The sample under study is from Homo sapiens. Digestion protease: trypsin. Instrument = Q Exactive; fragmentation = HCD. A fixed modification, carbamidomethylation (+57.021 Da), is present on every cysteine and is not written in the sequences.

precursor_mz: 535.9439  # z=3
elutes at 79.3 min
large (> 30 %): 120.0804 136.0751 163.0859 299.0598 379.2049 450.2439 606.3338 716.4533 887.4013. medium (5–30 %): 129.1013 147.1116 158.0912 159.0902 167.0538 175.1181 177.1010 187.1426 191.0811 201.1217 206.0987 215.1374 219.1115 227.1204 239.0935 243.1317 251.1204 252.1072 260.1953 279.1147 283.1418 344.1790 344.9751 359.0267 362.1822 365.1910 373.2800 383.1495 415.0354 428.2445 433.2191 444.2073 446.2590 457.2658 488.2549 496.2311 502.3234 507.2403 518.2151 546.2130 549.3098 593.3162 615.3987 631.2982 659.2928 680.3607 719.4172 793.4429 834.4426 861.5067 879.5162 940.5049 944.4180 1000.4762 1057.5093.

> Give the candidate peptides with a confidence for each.
YMNHLIDIGVAGFR
Chance of being right: 99%
Alternatives: nothing close

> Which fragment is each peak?
y1 = 175.1181, y3 = 379.2049, y4 = 450.2439, y5 = 549.3098, y6 = 606.3338, y7 = 719.4172, y8 = 834.4426, b4 = 546.2130, b5 = 659.2928, b7 = 887.4013, b7 2+ = 444.2073, b8 = 1000.4762, b9 = 1057.5093, y1-NH3 = 158.0912, y3-NH3 = 362.1822, y4-NH3 = 433.2191, a4 = 518.2151, a5 = 631.2982, NH internal = 252.1072, NHL internal = 365.1910, MNH internal = 383.1495, MNHL internal = 496.2311, F immonium = 120.0804, Y immonium = 136.0751